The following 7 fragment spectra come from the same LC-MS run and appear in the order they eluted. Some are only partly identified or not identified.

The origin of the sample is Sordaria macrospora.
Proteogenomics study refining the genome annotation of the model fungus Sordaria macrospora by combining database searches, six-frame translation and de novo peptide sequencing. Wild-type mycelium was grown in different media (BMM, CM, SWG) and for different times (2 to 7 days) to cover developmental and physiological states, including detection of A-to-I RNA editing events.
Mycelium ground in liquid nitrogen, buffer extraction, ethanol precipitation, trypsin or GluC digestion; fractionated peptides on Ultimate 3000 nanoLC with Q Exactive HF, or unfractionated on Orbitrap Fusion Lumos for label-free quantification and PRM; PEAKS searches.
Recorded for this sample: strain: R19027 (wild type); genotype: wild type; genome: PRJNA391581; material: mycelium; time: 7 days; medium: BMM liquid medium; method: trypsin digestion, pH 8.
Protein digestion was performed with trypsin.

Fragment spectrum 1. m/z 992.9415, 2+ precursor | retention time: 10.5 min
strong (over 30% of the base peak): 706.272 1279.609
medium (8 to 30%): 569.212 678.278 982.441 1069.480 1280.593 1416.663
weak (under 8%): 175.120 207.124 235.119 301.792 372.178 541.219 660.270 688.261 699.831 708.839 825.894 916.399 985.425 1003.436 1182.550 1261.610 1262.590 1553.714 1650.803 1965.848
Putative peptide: SSC[+57.0215]PHHPLSPSYC[+57.0215]AGTAR
Assignment confidence: highly likely, 90%
Matched peaks: 1279.61 (y12), 706.27 (b6), 678.28 (a6), 1416.66 (y13), 569.21 (b5), 1069.48 (y10), 982.44 (y9), 235.12 (internal PH), 541.22 (a5), 825.89 (y15^2+), 372.18 (internal PHH), 207.12 (internal PH-CO), 1182.55 (y11), 699.83 (y13-H2O^2+), 688.26 (b6-H2O), 708.84 (y13^2+), 985.43 (b9-H2O), 1003.44 (b9), 916.40 (b8), 175.12 (y1), 1650.80 (y15), 1261.61 (y12-H2O), 1553.71 (y14), 1262.59 (y12-NH3)

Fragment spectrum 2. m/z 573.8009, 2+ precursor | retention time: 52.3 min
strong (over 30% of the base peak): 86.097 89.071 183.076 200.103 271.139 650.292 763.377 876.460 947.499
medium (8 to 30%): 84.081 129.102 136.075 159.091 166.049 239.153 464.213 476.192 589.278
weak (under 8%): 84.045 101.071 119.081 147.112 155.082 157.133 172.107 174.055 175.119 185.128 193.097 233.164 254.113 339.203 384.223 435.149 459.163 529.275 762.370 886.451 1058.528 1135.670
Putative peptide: AQALLWN[-17.0265]GYK
Assignment confidence: more likely than not, 70%
Matched peaks: 947.50 (y8), 200.10 (b2), 763.38 (y6), 650.29 (y5), 271.14 (b3), 183.08 (b2-NH3), 876.46 (y7), 86.10 (immonium L/I), 464.21 (y4), 129.10 (y1-H2O), 136.08 (immonium Y), 159.09 (immonium W), 84.08 (immonium K-NH3), 1058.53 (y9-NH3), 172.11 (a2), 147.11 (y1), 254.11 (b3-NH3), 384.22 (b4), 157.13 (internal AL-CO), 185.13 (internal AL), 101.07 (immonium Q), 84.05 (immonium Q-NH3)

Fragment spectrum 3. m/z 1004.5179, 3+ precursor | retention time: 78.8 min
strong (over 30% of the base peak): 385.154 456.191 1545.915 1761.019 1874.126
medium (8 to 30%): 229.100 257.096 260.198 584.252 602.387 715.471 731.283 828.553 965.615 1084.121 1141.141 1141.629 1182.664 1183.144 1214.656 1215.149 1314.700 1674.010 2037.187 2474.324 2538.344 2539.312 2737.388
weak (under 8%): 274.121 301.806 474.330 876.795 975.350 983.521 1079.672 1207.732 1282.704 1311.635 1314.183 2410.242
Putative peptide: C[+39.9949]IQAQM[+15.9949]DEYLSKPLQQNHLIQTILK
Assignment confidence: more likely than not, 75%
Matched peaks: 1545.92 (y13), 385.15 (b3), 456.19 (b4), 1761.02 (y15), 1874.13 (y16), 2037.19 (y17), 257.10 (b2), 2539.31 (y21-NH3), 1215.15 (y20^2+ 13C), 229.10 (a2), 1674.01 (y14), 731.28 (b6), 2538.34 (y21-H2O), 260.20 (y2), 715.47 (y6), 602.39 (y5), 1141.14 (y19^2+), 584.25 (b5), 965.62 (y8), 1214.66 (y20^2+), 828.55 (y7), 975.35 (b8), 1314.18 (y22^2+), 474.33 (y4), 1079.67 (y9), 1311.64 (b22-NH3^2+), 1207.73 (y10)

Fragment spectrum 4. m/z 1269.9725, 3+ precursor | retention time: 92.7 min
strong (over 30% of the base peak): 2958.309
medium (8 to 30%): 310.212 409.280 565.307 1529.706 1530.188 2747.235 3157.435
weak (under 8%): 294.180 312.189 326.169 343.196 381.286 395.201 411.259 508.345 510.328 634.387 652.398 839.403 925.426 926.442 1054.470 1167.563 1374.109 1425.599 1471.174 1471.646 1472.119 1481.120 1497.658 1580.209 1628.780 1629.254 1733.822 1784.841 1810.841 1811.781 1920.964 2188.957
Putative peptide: LQTPLVVVPNPTLMDN[+0.9840]HQAELAEELESTGDAVYGR
Assignment confidence: about even, 60%
Competing matches: LQTPLVVVPNPTLMDNHQ[+0.9840]AELAEELESTGDAVYGR, less likely, 20%; LQTPLVVVPNPTLMDNHQAELAEELESTGDAVYGR isolated at M+1, less likely, 10%
Matched peaks, assuming the first: 2958.31 (y27), 409.28 (internal PLVV), 2747.24 (y25), 310.21 (internal PLV), 565.31 (y5), 508.35 (internal PLVVV), 343.20 (b3), 925.43 (y9), 312.19 (internal TPL), 411.26 (internal TPLV), 395.20 (y3), 634.39 (b6-H2O), 1471.17 (y27-NH3^2+), 1374.11 (y25^2+), 1054.47 (y10), 1167.56 (y11), 294.18 (internal TPL-H2O), 326.17 (b3-NH3), 652.40 (b6)

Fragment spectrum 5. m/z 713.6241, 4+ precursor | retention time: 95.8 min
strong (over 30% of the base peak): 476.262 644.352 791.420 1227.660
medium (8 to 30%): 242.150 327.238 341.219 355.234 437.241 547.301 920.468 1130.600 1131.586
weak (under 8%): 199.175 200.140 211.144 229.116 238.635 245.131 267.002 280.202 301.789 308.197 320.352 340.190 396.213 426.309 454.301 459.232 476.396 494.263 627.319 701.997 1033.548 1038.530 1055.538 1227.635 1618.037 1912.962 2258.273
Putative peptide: ALGIVAQSSNGGVNIDAGPPIEFPAPFGR
Assignment confidence: highly likely, 90%
Matched peaks: 644.35 (y6), 476.26 (y4), 791.42 (y7), 1227.66 (y11), 920.47 (y8), 1130.60 (y10), 437.24 (internal PPIE), 547.30 (y5), 242.15 (b3), 327.24 (a4), 341.22 (internal GIVA), 355.23 (b4), 238.64 (y4^2+), 454.30 (b5), 1055.54 (b12), 459.23 (y4-NH3), 340.19 (internal PIE), 396.21 (y7^2+), 1033.55 (y9), 1038.53 (b12-NH3), 627.32 (y6-NH3), 426.31 (a5), 211.14 (internal PI), 308.20 (internal PPI), 245.13 (internal FP)

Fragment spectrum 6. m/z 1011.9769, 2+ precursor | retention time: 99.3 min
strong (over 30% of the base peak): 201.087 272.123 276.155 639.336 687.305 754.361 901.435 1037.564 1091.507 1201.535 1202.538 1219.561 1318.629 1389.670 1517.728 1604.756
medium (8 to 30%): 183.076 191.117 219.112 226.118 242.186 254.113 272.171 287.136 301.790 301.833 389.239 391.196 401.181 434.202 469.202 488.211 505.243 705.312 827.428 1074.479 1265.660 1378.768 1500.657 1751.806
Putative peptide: EAAFSQAVQW[+3.9949]FDSYLKE
Assignment confidence: highly likely, 90%
Matched peaks: 1318.63 (y10), 1604.76 (y13), 1219.56 (y9), 1389.67 (y11), 272.12 (b3), 276.16 (y2), 1091.51 (y8), 687.31 (b7-H2O), 639.34 (y5), 201.09 (b2), 754.36 (y6), 901.44 (y7), 1202.54 (y9-NH3), 1517.73 (y12), 401.18 (b4-H2O), 488.21 (b5-H2O), 254.11 (b3-H2O), 389.24 (y3), 434.20 (internal AFSQ), 287.14 (internal SQA), 191.12 (internal AF-CO), 183.08 (b2-H2O), 1074.48 (y8-NH3), 219.11 (internal AF), 242.19 (internal LK)

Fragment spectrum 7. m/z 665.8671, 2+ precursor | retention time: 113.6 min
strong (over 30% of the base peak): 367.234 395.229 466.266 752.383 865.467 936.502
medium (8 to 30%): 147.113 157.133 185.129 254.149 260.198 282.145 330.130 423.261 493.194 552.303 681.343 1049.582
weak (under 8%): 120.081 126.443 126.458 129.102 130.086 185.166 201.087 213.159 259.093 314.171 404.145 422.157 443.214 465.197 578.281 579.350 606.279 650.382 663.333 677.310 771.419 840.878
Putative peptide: [-18.0106]-EAVLALAEEYLK
Assignment confidence: more likely than not, 75%
Matched peaks: 865.47 (y7), 752.38 (y6), 395.23 (b4), 936.50 (y8), 466.27 (b5), 367.23 (a4), 282.15 (b3), 681.34 (y5), 423.26 (y3), 147.11 (y1), 552.30 (y4), 330.13 (internal AEE), 254.15 (a3), 260.20 (y2), 157.13 (internal LA-CO), 185.13 (internal LA), 493.19 (internal AEEY), 1049.58 (y9), 130.09 (y1-NH3), 579.35 (b6), 129.10 (y1-H2O), 259.09 (internal EE), 201.09 (internal AE), 185.17 (internal VL-CO), 663.33 (y5-H2O), 422.16 (internal EEY), 443.21 (internal LAEE), 314.17 (internal LAE), 213.16 (internal VL), 404.15 (internal EEY-H2O), 650.38 (b7)